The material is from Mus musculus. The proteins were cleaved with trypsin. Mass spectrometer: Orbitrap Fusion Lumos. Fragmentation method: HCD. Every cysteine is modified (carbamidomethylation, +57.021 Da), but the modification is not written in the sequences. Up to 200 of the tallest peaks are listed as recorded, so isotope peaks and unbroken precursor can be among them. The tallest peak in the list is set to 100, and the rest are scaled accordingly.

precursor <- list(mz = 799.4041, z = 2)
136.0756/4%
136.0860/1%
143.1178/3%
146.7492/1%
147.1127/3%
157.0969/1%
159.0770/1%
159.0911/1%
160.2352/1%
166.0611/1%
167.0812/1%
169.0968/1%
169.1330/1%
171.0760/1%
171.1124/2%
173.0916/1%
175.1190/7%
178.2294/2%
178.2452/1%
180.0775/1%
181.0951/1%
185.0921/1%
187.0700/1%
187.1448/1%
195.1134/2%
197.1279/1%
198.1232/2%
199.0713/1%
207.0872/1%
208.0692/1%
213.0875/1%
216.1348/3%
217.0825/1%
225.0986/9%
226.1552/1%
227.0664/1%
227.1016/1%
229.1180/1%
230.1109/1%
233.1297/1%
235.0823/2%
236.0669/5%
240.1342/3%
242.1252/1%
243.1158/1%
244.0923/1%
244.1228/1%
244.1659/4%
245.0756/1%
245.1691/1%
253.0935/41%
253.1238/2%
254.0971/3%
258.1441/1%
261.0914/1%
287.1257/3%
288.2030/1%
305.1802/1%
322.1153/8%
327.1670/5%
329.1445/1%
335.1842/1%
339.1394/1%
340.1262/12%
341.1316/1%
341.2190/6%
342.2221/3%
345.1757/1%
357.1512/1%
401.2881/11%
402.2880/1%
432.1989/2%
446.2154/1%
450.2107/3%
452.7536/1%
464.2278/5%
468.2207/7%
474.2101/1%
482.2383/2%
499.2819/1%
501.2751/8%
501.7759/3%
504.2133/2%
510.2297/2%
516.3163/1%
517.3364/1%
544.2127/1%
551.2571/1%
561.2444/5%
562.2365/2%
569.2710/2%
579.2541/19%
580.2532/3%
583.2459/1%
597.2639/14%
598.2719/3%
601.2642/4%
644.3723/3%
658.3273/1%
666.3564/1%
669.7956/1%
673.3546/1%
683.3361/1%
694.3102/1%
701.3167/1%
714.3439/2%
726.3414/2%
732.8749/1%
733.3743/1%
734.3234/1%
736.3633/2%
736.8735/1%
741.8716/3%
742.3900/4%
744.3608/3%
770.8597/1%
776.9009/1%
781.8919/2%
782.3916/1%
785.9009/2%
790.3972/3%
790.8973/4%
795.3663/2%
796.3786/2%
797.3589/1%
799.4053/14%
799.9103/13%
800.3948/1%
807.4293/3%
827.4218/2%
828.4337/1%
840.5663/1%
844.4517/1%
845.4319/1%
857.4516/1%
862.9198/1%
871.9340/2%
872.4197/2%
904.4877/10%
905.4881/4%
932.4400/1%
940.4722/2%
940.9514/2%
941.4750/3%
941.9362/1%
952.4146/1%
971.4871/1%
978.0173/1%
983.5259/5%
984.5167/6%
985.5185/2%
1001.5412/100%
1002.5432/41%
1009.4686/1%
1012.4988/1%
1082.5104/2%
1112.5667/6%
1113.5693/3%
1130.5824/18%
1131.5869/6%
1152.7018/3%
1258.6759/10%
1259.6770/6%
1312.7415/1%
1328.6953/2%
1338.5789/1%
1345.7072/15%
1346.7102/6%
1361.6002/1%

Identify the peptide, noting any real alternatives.
DHSKEPPYGADILR, 0.99

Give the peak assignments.
175.1190 y1, 288.2030 y2, 401.2881 y3, 516.3163 y4, 644.3723 y6, 807.4293 y7, 904.4877 y8, 452.7536 y8(2+), 1001.5412 y9, 501.2751 y9(2+), 1130.5824 y10, 1258.6759 y11, 1345.7072 y12, 673.3546 y12(2+), 253.0935 b2, 340.1262 b3, 468.2207 b4, 597.2639 b5, 694.3102 b6, 499.2819 y4-17, 983.5259 y9-18, 984.5167 y9-17, 1112.5667 y10-18, 1328.6953 y12-17, 732.8749 y13-18(2+), 235.0823 b2-18, 322.1153 b3-18, 450.2107 b4-18, 579.2541 b5-18, 225.0986 a2, 569.2710 a5, 790.3972 parent-18(2+), 790.8973 parent-17(2+), 799.4053 parent(2+), 159.0770 int. AD-28, 187.0700 int. AD, 195.1134 int. PP, 198.1232 int. SK-18, 216.1348 int. SK, 227.1016 int. EP, 229.1180 int. DI, 240.1342 int. KE-18, 244.0923 int. GAD, 258.1441 int. KE, 327.1670 int. SKE-18, 345.1757 int. SKE, 482.2383 int. HSKE, 601.2642 int. PPYGAD, 136.0756 imm. Y, 254.0971 b2 M+1, 341.1316 b3 M+1, 402.2880 y3 M+1, 501.7759 y9(2+) M+1, 580.2532 b5-18 M+1, 598.2719 b5 M+1, 733.3743 y13-18(2+) M+1, 799.9103 parent(2+) M+1, 905.4881 y8 M+1, 985.5185 y9-17 M+1, 1002.5432 y9 M+1, 1113.5693 y10-18 M+1, 1131.5869 y10 M+1, 1259.6770 y11 M+1, 1346.7102 y12 M+1

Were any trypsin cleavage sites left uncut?
After K4; 1 in total.

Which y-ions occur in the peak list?
y1, y2, y3, y4, y6, y7, y8, y9, y10, y11 and y12.